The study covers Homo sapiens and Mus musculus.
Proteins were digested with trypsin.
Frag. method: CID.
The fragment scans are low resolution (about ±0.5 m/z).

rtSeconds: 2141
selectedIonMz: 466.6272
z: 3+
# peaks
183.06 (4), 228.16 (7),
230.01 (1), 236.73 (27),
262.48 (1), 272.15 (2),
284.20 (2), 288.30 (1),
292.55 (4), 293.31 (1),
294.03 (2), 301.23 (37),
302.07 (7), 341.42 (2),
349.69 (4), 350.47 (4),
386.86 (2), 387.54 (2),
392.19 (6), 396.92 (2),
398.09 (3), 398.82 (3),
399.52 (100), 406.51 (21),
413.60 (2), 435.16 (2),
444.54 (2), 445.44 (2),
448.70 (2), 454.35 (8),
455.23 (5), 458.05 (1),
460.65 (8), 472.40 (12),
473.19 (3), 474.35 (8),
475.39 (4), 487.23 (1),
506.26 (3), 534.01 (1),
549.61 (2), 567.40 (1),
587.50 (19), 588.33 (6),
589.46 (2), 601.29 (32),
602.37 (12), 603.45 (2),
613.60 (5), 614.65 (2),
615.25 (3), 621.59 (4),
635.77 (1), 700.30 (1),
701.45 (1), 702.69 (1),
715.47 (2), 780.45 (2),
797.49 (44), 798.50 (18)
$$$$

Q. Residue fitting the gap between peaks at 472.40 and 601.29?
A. The residue matching the gap of 128.89 is glutamate (E), residue mass 129.04.

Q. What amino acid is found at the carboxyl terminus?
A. Arginine (R)

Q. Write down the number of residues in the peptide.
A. It has 10 residues.

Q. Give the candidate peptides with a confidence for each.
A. NK[TMT6plex]EPILSVLR
Conf.: very strong, 99%
Not ruled out: none close

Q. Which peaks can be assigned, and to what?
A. 236.73: b_2(2+), 301.23: b_3(2+), 399.52: y_7(2+), 406.51: b_5(2+), 472.40: b_2, 474.35: y_4, 506.26: b_7(2+), 587.50: y_5, 588.33: y_5 13C, 601.29: b_3, 602.37: b_3 13C, 797.49: y_7, 798.50: y_7 13C